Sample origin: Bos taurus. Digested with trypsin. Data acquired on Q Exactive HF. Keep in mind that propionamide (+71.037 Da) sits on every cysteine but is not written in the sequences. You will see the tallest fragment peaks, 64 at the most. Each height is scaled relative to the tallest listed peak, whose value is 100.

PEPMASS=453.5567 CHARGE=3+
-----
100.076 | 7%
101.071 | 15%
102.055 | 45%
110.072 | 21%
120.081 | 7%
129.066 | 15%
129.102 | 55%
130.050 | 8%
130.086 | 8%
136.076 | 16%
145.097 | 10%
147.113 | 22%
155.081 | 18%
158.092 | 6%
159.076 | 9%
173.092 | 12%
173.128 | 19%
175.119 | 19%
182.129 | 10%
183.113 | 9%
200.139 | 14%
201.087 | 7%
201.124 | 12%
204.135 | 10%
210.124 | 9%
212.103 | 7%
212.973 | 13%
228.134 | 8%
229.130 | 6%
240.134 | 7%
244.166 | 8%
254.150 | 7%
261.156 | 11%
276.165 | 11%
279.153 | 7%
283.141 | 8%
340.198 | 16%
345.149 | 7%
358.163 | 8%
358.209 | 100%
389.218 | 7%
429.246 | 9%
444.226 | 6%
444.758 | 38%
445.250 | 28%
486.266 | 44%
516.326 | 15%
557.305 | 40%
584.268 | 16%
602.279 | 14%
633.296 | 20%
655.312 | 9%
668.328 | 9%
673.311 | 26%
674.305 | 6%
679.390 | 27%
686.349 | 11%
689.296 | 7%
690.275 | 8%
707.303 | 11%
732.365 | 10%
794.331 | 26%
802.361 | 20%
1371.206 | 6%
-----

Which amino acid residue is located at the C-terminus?
Lysine, written K.

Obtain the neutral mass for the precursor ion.
1357.648 Da. Working: subtract the proton mass 1.00728 from the m/z, then multiply by 3.

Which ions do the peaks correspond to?
147.11 [y1 +K], 204.14 [y2 +G], 261.16 [y3 +G], 358.21 [y4 +P], 429.25 [y5 +A], 486.27 [y6 +G], 557.31 [y7 +A], 279.15 [y7^2], 686.35 [y8 +E], 602.28 [b5], 673.31 [b6 +A], 802.36 [b7 +E], 129.10 [y1-18], 130.09 [y1-17], 340.20 [y4-18], 240.13 [b2-17], 120.08 [b2-18^2], 584.27 [b5-18], 655.31 [b6-18], 212.10 [internal-PGG], 283.14 [internal-GAPG], 101.07 [imm(Q)], 102.06 [imm(E)]

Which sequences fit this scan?
* KQEESAEAGAPGGK - high, 99%